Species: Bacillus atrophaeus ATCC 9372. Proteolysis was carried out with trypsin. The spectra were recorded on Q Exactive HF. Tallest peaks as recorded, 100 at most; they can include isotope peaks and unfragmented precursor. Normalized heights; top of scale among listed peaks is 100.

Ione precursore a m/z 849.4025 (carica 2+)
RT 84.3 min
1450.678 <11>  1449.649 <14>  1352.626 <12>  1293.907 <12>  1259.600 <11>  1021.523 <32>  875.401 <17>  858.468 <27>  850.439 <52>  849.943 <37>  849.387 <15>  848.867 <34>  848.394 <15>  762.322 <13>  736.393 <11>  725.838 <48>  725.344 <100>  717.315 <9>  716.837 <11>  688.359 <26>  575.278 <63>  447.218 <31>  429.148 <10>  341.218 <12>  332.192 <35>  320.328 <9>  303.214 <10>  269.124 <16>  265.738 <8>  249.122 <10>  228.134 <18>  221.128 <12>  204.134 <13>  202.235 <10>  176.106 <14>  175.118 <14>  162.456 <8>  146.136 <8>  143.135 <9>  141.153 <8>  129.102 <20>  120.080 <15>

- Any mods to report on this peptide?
  Yes, carbamidomethylation on C6 and deamidation on N13.

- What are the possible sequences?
  FTPGNC[Carbamidomethyl]YGLIGAN[Deamidated]GAGK, probability 99%

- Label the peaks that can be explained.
  204.134 → y2+
332.192 → y4+
447.218 → y5+
575.278 → y7+
688.359 → y8+
858.468 → y10+
1021.523 → y11+
1352.626 → y14+
725.344 → y15++
249.122 → b2+
129.102 → y1-H2O+
716.837 → y15-NH3++
221.128 → a2+
269.124 → PGN internal
341.218 → GLIG internal
120.080 → imm(F)

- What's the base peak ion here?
  m/z 725.344 represents y15++, namely the last 15 residues (PGNCYGLIGANGAGK), charge 2+.

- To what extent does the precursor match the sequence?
  Calc. m/z 849.4012, error +1.5 ppm.

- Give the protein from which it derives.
  ABC efflux transporter ATP-binding protein (BATR1942_04980, A0ABN3Z7D6), residues 24 to 40.

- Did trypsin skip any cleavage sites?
  There are none.